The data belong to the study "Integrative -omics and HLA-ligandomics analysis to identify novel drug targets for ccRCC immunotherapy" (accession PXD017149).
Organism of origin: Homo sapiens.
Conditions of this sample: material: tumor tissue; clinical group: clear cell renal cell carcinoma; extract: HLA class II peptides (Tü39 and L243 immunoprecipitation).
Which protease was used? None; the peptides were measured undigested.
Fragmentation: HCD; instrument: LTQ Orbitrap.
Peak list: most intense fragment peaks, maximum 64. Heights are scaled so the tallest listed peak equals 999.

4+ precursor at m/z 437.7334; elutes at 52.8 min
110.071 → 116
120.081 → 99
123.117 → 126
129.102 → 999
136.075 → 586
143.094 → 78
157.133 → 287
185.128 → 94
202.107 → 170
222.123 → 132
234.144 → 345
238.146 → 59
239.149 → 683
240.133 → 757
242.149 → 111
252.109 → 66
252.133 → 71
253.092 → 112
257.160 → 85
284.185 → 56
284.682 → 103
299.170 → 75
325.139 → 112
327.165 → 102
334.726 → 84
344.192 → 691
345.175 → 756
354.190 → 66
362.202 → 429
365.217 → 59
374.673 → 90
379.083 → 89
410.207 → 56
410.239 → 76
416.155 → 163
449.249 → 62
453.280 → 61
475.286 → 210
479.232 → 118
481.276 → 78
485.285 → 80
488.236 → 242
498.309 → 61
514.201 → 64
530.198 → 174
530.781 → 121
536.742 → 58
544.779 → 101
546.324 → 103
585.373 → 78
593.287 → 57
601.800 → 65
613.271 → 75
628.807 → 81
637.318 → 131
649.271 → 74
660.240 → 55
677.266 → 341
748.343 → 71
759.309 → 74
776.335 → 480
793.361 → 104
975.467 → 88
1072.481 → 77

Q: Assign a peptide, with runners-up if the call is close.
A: YDHNFVKAINAIQKS 99%

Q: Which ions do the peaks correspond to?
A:
110.071 → Imm-H
120.081 → Imm-F
136.075 → Imm-Y
157.133 → int. AI-CO
185.128 → int. AI
234.144 → y2
238.146 → y4^2
242.149 → int. IQ
252.109 → int. HN
253.092 → int. DH
257.160 → int. QK
299.170 → int. AIN
344.192 → y3-H2O
345.175 → y3-NH3
362.202 → y3
416.155 → b3
475.286 → y4
479.232 → b8-H2O^2
488.236 → b8^2
514.201 → int. DHNF
530.198 → b4
544.779 → b9^2
546.324 → y5
593.287 → b10-NH3^2
601.800 → b10^2
628.807 → b11-NH3^2
637.318 → b11^2
649.271 → a5
660.240 → b5-NH3
677.266 → b5
748.343 → a6
759.309 → b6-NH3
776.335 → b6
975.467 → b8

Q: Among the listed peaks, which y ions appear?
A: y2, y3, y4 and y5.